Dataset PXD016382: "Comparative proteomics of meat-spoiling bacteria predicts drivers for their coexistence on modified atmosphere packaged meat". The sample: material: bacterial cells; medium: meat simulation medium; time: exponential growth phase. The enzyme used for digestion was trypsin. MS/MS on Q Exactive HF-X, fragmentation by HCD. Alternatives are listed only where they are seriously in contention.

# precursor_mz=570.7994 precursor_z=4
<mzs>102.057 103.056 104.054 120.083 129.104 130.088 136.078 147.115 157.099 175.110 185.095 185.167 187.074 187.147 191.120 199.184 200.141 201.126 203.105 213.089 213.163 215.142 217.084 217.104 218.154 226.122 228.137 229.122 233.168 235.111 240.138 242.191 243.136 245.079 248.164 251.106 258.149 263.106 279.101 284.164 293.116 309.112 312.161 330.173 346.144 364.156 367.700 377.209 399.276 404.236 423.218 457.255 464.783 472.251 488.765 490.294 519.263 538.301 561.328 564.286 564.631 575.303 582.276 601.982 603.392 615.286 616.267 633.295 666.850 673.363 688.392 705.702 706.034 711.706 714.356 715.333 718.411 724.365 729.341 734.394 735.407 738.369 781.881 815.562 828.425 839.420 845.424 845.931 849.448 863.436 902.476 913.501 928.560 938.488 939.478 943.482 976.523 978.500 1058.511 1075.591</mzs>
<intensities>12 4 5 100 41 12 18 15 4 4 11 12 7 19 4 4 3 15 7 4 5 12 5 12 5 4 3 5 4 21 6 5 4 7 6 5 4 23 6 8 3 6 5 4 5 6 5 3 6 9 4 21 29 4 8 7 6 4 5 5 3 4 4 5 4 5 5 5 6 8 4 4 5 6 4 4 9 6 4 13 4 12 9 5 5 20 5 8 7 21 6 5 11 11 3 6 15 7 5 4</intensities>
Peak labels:
imm. E: 102.057
imm. F: 120.083
y1-H2O: 129.104
y1-NH3: 130.088
y1: 147.115
int VI-CO: 185.167
int TI-CO: 187.147
y2-H2O: 200.141
y2-NH3: 201.126
int VI: 213.163
int TI: 215.142
int DT: 217.084
y2: 218.154
int EV: 229.122
a2: 235.111
int LK: 242.191
int IE: 243.136
b2: 263.106
int DTI-H2O: 312.161
int DTI: 330.173
b3-H2O: 346.144
b3: 364.156
y6^2: 367.700
y3: 404.236
y7-H2O^2: 423.218
y8^2: 488.765
y4: 519.263
y9^2: 538.301
y15^3: 564.286
y16^3: 601.982
y12^2: 666.850
y18^3: 673.363
y19^3: 711.706
y13^2: 724.365
y6: 734.394
y14^2: 781.881
y7-H2O: 845.424
y15^2: 845.931
y7: 863.436
y16^2: 902.476
y8: 976.523
y9: 1075.591
Best hit: FDTILKDN[+0.9840]GAEVIESKDWAK - 98%
Modifications: deamidation on N8 | Chemical formula: C102H158N24O35 | Calculated mass: 2279.1321 Da | Bond coverage: 16 of 19 | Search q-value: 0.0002 | Taxon: Carnobacterium divergens